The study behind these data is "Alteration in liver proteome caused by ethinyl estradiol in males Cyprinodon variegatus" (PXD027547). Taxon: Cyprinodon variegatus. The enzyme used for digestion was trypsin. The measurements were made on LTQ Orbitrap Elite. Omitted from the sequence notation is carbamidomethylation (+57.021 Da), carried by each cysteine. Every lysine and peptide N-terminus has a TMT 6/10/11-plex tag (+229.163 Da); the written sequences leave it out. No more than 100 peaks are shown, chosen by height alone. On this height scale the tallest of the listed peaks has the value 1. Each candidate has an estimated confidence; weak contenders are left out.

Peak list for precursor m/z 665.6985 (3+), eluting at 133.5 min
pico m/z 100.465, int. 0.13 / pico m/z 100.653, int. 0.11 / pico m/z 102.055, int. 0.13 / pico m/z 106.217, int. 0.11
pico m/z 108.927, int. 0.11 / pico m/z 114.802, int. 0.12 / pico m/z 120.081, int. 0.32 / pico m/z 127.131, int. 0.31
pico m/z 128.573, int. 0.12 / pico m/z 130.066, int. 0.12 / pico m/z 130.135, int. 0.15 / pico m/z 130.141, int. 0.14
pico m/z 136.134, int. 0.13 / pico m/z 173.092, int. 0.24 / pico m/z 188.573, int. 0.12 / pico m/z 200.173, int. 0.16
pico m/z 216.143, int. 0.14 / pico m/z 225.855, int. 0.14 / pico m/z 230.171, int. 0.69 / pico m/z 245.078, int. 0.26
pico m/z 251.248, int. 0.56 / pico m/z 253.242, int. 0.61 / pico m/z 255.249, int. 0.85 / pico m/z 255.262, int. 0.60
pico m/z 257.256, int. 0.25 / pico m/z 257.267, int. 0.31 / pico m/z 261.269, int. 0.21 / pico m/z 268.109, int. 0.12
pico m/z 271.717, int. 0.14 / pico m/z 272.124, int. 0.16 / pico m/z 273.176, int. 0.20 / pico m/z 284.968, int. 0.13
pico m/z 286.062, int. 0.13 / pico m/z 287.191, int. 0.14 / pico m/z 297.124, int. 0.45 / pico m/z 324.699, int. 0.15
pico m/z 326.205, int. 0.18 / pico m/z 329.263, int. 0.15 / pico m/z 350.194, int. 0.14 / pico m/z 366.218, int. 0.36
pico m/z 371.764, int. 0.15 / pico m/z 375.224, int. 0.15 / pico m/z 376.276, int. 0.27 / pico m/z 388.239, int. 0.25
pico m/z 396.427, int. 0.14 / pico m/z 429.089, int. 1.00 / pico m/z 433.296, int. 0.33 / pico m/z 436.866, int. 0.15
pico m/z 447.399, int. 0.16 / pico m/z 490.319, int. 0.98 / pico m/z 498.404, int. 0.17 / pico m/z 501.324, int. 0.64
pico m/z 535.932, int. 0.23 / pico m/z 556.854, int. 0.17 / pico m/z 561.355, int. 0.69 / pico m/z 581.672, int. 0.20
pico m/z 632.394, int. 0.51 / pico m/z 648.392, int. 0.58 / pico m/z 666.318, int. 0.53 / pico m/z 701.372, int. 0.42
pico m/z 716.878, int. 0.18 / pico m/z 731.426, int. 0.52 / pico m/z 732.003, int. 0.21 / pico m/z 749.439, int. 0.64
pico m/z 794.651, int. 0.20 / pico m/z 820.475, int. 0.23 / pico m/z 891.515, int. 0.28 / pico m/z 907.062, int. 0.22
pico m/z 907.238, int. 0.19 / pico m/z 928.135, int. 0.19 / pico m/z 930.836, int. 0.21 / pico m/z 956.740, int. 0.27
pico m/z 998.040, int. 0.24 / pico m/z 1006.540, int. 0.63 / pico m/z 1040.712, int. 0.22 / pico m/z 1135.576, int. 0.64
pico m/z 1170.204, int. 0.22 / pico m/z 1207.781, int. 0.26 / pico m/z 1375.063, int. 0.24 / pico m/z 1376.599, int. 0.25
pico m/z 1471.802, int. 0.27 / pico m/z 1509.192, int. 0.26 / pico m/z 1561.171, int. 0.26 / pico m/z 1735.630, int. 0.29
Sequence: GTIFTAADEVEAAGGK, probability 99%
Modified residues: only the fixed ones
Chemical formula: C82[13C]8H145N19[15N]2O29
Monoisotopic mass: 1994.0726 Da
Backbone bonds with an ion: 14 of 15
Neutral mass: 1994.074 Da
Peptide ends: one end was not made by the enzyme
Residues the ladder does not order: V10-E11
Assigned peaks:
102.06,imm(E)
120.08,imm(F)
127.13,reporter
130.14,reporter
130.14,reporter
230.17,intact tag
272.12,internal-EAA
287.19,b1
376.28,y1
388.24,b2
433.30,y2
490.32,y3
501.32,b3
561.36,y4
632.39,y5
648.39,b4
731.43,b5-18
749.44,b5
820.48,b6
891.52,b7
998.04,parent^2+
1006.54,b8
1135.58,b9